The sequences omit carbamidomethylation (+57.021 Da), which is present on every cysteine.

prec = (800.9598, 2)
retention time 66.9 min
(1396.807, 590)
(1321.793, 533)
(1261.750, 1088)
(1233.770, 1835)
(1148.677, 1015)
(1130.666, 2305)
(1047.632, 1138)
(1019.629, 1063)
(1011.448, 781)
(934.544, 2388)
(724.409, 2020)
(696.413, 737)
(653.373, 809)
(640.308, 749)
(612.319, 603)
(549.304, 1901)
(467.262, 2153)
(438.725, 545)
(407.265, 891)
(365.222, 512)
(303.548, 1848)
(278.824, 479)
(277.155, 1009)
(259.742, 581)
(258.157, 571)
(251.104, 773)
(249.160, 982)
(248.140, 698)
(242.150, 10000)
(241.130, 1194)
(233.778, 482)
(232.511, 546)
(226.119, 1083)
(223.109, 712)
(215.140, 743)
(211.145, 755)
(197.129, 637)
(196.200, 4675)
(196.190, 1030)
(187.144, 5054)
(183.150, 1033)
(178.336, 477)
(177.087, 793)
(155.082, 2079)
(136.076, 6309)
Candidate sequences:
1) TRPGLQAPLLTLYSA - 0.99
Calculated monoisotopic mass: 1599.8984 Da; Share of listed intensity explained: 37%; Cleavages seen: 8 of 14; Source protein: Collagen alpha-2(XI) chain (COL11A2, A0A9L0SVZ6); Protein's organism: Equus caballus
Peak assignments: 136.076 [Imm-Y]; 177.087 [y2]; 241.130 [b2-NH3]; 258.157 [b2]; 467.262 [PGLQA internal]; 653.373 [b6]; 696.413 [a7]; 724.409 [b7]; 934.544 [b9]; 1019.629 [a10]; 1047.632 [b10]; 1130.666 [b11-H2O]; 1148.677 [b11]; 1233.770 [a12]; 1261.750 [b12]

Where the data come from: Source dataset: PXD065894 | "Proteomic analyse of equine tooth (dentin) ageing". Origin (species): Equus caballus. Label-free proteomics of equine cheek tooth dentin to find protein changes with ageing and with dental disease (apical infection). Teeth came from three groups of five horses: mature adult, old (healthy, age-matched control for disease) and diseased; this dataset is the dentin part of a four-tissue study. Recorded for this sample: material: dentin. Enzyme: trypsin. MS/MS acquired on Q Exactive HF.